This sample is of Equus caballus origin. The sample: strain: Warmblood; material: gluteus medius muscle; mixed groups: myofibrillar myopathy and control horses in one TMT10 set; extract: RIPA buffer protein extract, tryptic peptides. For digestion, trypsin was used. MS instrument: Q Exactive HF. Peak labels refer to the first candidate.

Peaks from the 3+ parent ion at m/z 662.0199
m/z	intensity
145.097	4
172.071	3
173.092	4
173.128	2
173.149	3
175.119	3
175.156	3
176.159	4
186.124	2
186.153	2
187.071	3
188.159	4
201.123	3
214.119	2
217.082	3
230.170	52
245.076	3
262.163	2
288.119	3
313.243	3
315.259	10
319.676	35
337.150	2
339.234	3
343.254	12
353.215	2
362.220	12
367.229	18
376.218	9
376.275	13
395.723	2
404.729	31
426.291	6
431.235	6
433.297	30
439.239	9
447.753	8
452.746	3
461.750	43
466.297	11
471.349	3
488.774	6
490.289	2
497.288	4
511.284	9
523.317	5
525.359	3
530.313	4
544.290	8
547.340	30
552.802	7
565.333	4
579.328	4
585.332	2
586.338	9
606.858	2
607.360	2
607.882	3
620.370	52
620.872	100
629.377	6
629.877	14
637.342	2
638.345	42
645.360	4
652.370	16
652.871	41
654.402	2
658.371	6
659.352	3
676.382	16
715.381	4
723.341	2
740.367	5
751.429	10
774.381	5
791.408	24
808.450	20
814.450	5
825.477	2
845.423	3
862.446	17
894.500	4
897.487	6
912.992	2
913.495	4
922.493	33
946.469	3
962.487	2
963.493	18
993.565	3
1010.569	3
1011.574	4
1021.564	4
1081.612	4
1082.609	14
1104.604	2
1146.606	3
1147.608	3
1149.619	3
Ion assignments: 376.275 [y1+ +K[TMT6plex]] | 433.297 [y2+ +G] | 547.340 [y3+ +N] | 676.382 [y4+ +E] | 791.408 [y5+ +D] | 862.446 [y6+ +A] | 963.493 [y7+ +T] | 367.229 [b1+ +[TMT6plex]-H] | 466.297 [b2+ +V] | 523.317 [b3+ +G] | 262.163 [b3++] | 638.345 [b4+ +D] | 319.676 [b4++] | 751.429 [b5+ +L] | 376.218 [b5++] | 808.450 [b6+ +G] | 404.729 [b6++] | 922.493 [b7+ +N] | 461.750 [b7++] | 1021.564 [b8+ +V] | 511.284 [b8++] | 530.313 [y3-NH3+] | 658.371 [y4-H2O+] | 659.352 [y4-NH3+] | 774.381 [y5-NH3+] | 845.423 [y6-NH3+] | 946.469 [y7-NH3+] | 395.723 [b6-H2O++] | 452.746 [b7-H2O++] | 1104.604 [b9-H2O+] | 552.802 [b9-H2O++] | 339.234 [a1+] | 894.500 [a7+] | 993.565 [a8+] | 145.097 [int TA-CO] | 172.071 [int GN] | 173.092 [int TA] | 173.128 [int VT-CO] | 186.124 [int NV-CO] | 187.071 [int AD] | 201.123 [int VT] | 214.119 [int NV] | 217.082 [int DE-CO] | 245.076 [int DE] | 288.119 [int TAD] | 230.170 [intact tag]
Top candidate: [TMT6plex]-HVGDLGNVTADENGK[TMT6plex]
Confidence in the match: very strong, 99%
Modified residues: a TMT 6/10/11-plex tag on the N-terminus and a TMT 6/10/11-plex tag on K15
Formula: C78[13C]8H140N22[15N]2O29
Explained intensity: 56%
Bonds covered: 14 of 14
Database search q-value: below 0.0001
Organism: Equus caballus